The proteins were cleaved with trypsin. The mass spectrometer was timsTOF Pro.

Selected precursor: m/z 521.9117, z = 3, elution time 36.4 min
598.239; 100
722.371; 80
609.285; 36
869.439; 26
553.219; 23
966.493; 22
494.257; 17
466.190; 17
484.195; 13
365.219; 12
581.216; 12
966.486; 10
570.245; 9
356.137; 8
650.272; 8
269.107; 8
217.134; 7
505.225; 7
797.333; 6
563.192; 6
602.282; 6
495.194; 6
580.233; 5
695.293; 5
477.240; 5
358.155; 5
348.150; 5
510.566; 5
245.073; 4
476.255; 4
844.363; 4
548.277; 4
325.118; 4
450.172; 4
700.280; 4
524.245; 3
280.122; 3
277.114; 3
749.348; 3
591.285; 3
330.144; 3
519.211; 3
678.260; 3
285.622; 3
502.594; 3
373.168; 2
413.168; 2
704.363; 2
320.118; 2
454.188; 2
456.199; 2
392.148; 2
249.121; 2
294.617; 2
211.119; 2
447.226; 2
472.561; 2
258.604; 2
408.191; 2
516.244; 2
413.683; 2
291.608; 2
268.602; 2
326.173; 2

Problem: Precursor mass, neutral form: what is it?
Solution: Mass (neutral) 1562.713 Da, computed as (m/z − 1.00728) × 3.

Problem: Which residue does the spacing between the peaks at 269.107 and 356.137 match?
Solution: The distance between the peaks is 87.030, which fits the residue mass of serine (S), 87.032.

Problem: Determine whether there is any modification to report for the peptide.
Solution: No.

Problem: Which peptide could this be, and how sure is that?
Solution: MHSQNPFLDEFAK (prob. 99%)

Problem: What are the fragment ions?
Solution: 365.219: y3; 494.257: y4; 609.285: y5; 722.371: y6; 869.439: y7; 966.493: y8; 269.107: b2; 356.137: b3; 484.195: b4; 598.239: b5; 695.293: b6; 348.150: b6++; 476.255: y4-H2O; 477.240: y4-NH3; 704.363: y6-H2O; 466.190: b4-H2O; 580.233: b5-H2O; 581.216: b5-NH3; 678.260: b6-NH3; 413.168: b7-NH3++; 456.199: a4; 570.245: a5; 516.244: p-NH3+++; 392.148: int(DEF); 505.225: int(FLDE); 602.282: int(PFLDE); 749.348: int(PFLDEF)